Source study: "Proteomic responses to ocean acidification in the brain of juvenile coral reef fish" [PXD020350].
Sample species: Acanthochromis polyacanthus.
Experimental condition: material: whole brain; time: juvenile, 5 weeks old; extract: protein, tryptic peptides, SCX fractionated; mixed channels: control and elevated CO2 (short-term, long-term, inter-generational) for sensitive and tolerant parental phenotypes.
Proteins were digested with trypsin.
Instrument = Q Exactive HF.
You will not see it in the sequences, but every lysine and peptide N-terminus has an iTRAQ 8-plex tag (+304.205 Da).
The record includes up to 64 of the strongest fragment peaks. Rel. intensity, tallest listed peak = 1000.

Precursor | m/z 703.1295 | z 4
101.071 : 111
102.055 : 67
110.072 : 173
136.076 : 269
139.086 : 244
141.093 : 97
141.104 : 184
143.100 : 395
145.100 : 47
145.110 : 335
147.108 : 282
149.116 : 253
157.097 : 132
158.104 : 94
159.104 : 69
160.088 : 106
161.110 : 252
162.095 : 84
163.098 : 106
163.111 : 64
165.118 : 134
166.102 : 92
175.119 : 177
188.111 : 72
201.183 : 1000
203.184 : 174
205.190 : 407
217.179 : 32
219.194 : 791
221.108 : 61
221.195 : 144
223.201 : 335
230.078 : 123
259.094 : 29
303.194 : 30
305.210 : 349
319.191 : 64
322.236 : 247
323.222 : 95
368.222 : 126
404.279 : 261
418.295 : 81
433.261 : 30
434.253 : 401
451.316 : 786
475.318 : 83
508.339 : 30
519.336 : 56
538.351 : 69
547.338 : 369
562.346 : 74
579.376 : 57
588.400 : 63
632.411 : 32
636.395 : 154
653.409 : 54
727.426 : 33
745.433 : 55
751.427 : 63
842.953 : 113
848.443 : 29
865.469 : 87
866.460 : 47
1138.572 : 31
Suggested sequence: ELPTYKDNDFINDGQK
Conf.: 99%
Lower-ranked matches: none in contention
PTMs: only the fixed ones; Chemical formula: C104[13C]21H197N30[15N]3O39; Monoisotopic mass: 2808.5062 Da; Error: -6.2 ppm; Intensity explained: 28%; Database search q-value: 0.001
Peak labels: 101.071 imm Q | 102.055 imm E | 136.076 imm Y | 305.210 tag ion | 434.253 b1 | 451.316 y1 | 519.336 a2 | 547.338 b2 | 562.346 y2-NH3 | 579.376 y2 | 636.395 y3 | 727.426 b4-H2O | 745.433 b4 | 751.427 y4 | 842.953 b9^2 | 848.443 y5-NH3 | 865.469 y5